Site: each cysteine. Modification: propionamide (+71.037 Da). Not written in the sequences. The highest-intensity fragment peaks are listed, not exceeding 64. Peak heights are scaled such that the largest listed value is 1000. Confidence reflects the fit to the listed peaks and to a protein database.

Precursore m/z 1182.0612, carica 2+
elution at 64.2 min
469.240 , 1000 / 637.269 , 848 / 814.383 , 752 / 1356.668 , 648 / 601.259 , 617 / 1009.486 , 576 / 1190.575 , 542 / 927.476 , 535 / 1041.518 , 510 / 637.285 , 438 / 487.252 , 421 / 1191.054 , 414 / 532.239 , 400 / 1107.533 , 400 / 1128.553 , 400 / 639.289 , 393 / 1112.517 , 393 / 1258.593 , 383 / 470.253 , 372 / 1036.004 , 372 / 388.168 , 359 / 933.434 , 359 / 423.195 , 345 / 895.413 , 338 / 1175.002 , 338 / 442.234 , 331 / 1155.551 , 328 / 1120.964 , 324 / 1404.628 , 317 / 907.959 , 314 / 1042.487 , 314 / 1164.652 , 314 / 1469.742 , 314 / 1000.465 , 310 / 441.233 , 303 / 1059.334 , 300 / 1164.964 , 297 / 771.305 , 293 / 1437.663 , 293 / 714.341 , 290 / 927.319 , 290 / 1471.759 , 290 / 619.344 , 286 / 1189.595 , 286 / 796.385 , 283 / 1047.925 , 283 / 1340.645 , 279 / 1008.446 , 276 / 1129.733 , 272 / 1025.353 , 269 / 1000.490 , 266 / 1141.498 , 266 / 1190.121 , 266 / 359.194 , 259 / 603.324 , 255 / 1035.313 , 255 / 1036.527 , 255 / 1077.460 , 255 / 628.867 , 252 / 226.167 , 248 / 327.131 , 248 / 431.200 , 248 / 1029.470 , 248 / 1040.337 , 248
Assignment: SLASQPTELNSEVLEQSQQSTS
Probability correct: 90%
Chemical formula: C96H159N27O42
Mass error: -2.4 ppm
Species: Homo sapiens
Stretches of unproven order: S1-S4, P6-E8, E12-V13, E15-Q16, S17-S22
Explained peaks: 359.194 [b4], 441.233 [internal-PTEL], 469.240 [b5-18], 487.252 [b5], 532.239 [y5-18], 637.285 [y6], 796.385 [b8-18], 814.383 [b8], 927.476 [b9], 1041.518 [b10], 1128.553 [b11], 1356.668 [b13], 1469.742 [b14]

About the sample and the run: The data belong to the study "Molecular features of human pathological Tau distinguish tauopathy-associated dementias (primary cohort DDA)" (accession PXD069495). This one is from Homo sapiens. Sample details: material: cerebral cortex; clinical group: chronic traumatic encephalopathy; extract: sarkosyl-insoluble fraction. Digestion was done with trypsin. Instrument: timsTOF Pro.